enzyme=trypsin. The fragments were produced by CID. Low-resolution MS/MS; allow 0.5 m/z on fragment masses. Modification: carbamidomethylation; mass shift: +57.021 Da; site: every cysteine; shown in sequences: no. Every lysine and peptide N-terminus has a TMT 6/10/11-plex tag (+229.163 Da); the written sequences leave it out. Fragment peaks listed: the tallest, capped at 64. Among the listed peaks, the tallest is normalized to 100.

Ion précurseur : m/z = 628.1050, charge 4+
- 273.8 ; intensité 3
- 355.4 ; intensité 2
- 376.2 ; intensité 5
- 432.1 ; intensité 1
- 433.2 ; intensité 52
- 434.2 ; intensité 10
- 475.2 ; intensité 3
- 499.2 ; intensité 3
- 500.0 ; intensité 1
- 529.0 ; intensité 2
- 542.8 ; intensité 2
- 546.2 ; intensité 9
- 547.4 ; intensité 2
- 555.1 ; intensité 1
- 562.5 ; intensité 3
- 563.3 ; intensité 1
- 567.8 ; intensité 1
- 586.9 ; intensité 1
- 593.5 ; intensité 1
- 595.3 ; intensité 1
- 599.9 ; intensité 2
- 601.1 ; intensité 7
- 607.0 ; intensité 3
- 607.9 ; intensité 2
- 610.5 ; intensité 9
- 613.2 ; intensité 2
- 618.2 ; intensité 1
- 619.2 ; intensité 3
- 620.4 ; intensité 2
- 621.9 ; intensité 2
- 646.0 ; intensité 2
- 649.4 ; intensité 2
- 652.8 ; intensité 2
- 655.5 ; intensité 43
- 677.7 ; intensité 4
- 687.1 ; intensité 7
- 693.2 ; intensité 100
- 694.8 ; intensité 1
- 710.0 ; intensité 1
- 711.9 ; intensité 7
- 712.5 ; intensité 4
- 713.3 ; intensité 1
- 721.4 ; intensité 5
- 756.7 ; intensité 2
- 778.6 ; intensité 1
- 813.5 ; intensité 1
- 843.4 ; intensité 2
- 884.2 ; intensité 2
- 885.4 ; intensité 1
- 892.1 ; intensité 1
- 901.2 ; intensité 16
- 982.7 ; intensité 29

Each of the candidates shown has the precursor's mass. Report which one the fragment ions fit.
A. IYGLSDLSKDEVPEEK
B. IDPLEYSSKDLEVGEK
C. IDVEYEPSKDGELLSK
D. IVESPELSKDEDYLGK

D

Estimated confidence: confident
Fragment ions:
* 433.2 = y2
* 982.7 = b13^2
* 901.2 = b12^2
* 434.2 = y2 isotope
* 546.2 = y3
* 376.2 = y1
* 721.4 = b9^2
* 273.8 = y3^2
* 756.7 = y9^2